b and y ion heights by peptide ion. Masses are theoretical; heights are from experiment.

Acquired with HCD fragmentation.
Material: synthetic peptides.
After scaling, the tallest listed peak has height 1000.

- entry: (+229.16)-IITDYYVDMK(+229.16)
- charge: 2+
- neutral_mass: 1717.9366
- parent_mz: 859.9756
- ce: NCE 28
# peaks
343.25(540) = b1
376.28(180) = y1
456.34(380) = b2
507.32(1000) = y2
557.39(110) = b3
622.34(190) = y3
672.41(610) = b4
721.41(130) = y4
835.48(160) = b5
884.47(160) = y5
998.54(120) = b6
1047.54(390) = y6
1097.61(90) = b7
1162.57(90) = y7
1212.64(530) = b8
1263.61(240) = y8
1343.68(50) = b9
1376.70(300) = y9

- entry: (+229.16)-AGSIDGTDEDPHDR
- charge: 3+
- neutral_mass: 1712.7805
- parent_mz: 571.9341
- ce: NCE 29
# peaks
175.12(120) = y1
214.11(20) = y3++
262.63(710) = y4++
290.15(100) = y2
320.15(100) = y5++
358.23(20) = b2
384.67(100) = y6++
427.20(80) = y3
442.18(120) = y7++
445.26(360) = b3
492.70(130) = y8++
521.22(190) = y9++
524.26(1000) = y4
558.34(450) = b4
578.73(50) = y10++
639.28(250) = y5
673.37(530) = b5
730.39(370) = b6
768.33(260) = y6
770.34(70) = b13++
831.44(130) = b7
883.35(310) = y7
946.47(220) = b8
984.40(50) = y8
1041.42(120) = y9
1075.51(20) = b9
1156.45(70) = y10
1190.54(220) = b10

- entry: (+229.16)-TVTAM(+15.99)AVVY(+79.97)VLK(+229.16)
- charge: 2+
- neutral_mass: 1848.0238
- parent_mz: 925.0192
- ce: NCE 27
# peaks
331.22(300) = b1
376.28(1000) = y1
430.29(500) = b2
489.36(290) = y2
531.33(290) = b3
588.43(170) = y3
602.37(350) = b4
749.41(180) = b5
820.44(200) = b6
831.46(320) = y4
919.51(330) = b7
930.53(390) = y5
1018.58(160) = b8
1029.59(240) = y6
1100.63(230) = y7
1247.67(120) = y8
1261.61(90) = b9
1318.70(80) = y9
1360.68(110) = b10
1419.75(210) = y10
1518.82(90) = y11

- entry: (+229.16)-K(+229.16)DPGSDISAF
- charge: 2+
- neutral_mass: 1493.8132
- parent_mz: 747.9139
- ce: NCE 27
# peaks
166.09(60) = y1
237.12(40) = y2
324.16(20) = y3
472.28(40) = b5++
529.80(1000) = b6++
586.34(430) = b7++
587.43(40) = b1
629.86(650) = b8++
665.37(550) = b9++
702.46(410) = b2
793.37(210) = y8
1058.59(40) = b6
1171.67(30) = b7

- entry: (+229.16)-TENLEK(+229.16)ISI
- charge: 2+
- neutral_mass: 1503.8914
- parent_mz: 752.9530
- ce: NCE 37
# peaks
331.22(220) = b1
460.26(340) = b2
574.30(310) = b3
587.35(1000) = b6++
587.85(390) = y8++
643.89(500) = b7++
687.39(650) = b4
689.48(280) = y4
816.43(470) = b5
818.52(210) = y5
931.60(90) = y6
1045.65(120) = y7
1174.69(150) = y8

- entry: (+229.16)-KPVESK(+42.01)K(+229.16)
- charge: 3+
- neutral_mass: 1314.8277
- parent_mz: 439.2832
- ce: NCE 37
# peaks
228.16(50) = b2++
273.69(140) = y2++
317.21(50) = y3++
342.22(60) = b4++
376.28(1000) = y1
455.32(350) = b2
546.38(240) = y2
554.39(220) = b3
633.41(400) = y3
683.43(80) = b4
762.46(180) = y4
861.52(70) = y5

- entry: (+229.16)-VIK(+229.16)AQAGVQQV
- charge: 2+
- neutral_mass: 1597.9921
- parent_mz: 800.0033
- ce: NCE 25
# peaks
246.14(60) = y2
329.24(110) = b1
374.20(110) = y3
442.32(60) = b2
499.84(40) = b5++
530.29(30) = y5
535.36(110) = b6++
563.87(50) = b7++
601.33(30) = y6
613.41(210) = b8++
677.43(610) = b9++
741.46(1000) = b10++
870.62(50) = b4
998.68(80) = b5
1069.71(50) = b6
1126.73(40) = b7
1157.68(30) = y9
1225.80(150) = b8
1270.77(70) = y10
1353.86(70) = b9

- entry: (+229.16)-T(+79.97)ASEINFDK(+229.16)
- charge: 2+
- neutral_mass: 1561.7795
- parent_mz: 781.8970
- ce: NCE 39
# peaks
376.28(1000) = y1
411.18(130) = b1
482.22(10) = b2
491.30(170) = y2
638.37(150) = y3
698.30(20) = b4
752.41(260) = y4
865.50(110) = y5
925.42(10) = b6
994.54(40) = y6
1081.57(70) = y7
1152.61(80) = y8

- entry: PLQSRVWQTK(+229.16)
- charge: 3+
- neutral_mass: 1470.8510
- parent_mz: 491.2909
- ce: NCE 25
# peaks
211.14(160) = b2
291.67(20) = b5++
339.20(40) = b3
341.21(20) = b6++
376.28(210) = y1
396.23(10) = y4++
434.25(30) = b7++
477.32(100) = y2
498.27(60) = b8++
567.34(210) = y7++
605.38(60) = y3
631.36(1000) = y8++
681.40(30) = b6
687.91(490) = y9++
791.46(20) = y4
867.48(20) = b7

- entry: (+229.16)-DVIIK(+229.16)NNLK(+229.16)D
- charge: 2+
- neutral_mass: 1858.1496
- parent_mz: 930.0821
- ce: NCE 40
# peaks
345.20(1000) = b1
444.27(610) = b2
491.30(240) = y2
557.35(580) = b3
571.37(80) = b6++
604.39(120) = y3
628.39(80) = b7++
670.43(270) = b4
708.45(70) = y8++
718.43(70) = y4
757.99(130) = y9++
832.47(260) = y5
863.56(130) = b9++
1027.69(140) = b5
1189.73(140) = y6
1255.78(130) = b7
1302.81(100) = y7

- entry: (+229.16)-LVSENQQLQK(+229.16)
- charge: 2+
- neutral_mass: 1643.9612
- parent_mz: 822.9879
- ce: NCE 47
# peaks
343.25(1000) = b1
376.28(290) = y1
442.32(340) = b2
504.33(140) = y2
529.35(160) = b3
617.42(70) = y3
658.40(130) = b4
745.48(30) = y4
772.44(100) = b5
873.54(20) = y5
900.50(60) = b6
1028.56(30) = b7

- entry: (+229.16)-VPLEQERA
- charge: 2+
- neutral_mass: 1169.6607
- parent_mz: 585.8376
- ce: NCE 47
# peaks
246.16(250) = y2
329.24(1000) = b1
375.20(50) = y3
426.29(80) = b2
503.26(200) = y4
539.38(240) = b3
632.30(70) = y5
668.42(200) = b4
745.38(70) = y6
796.48(30) = b5
842.44(410) = y7